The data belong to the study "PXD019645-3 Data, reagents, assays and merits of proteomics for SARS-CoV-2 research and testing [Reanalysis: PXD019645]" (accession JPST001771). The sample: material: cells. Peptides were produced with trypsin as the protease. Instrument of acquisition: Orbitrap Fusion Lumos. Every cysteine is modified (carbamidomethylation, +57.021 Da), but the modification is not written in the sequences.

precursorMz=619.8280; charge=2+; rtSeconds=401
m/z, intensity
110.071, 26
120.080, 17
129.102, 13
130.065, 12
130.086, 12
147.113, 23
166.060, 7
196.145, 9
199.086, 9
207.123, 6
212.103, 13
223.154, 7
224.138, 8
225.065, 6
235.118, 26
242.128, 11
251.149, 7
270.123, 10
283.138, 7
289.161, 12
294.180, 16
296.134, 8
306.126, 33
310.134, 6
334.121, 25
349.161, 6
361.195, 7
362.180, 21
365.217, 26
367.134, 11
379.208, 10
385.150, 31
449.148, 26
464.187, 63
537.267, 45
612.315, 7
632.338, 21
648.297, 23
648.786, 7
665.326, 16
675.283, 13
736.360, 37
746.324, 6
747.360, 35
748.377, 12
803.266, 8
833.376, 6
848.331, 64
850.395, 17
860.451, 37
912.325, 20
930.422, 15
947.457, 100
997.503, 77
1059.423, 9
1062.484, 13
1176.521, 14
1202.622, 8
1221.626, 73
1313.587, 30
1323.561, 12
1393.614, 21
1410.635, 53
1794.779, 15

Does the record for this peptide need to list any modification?
None.

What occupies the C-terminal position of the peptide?
R, arginine.

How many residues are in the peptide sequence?
Residue count: 10.

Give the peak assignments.
imm. H = 110.071 | b2-18 = 224.138 | y2 = 289.161 | b3-18 = 361.195 | b3-17 = 362.180 | b3 = 379.208 | y5 = 632.338 | y6 = 747.360 | y7 = 860.451 | y8 = 997.503

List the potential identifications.
QLHIDTLENR (prob. 99%)

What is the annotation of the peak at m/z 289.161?
The peak at m/z 289.161 is y2: the last 2 residues (NR), charge 1+.

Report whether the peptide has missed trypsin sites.
Zero.

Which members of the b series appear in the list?
b3.

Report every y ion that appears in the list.
y2, y5, y6, y7 and y8.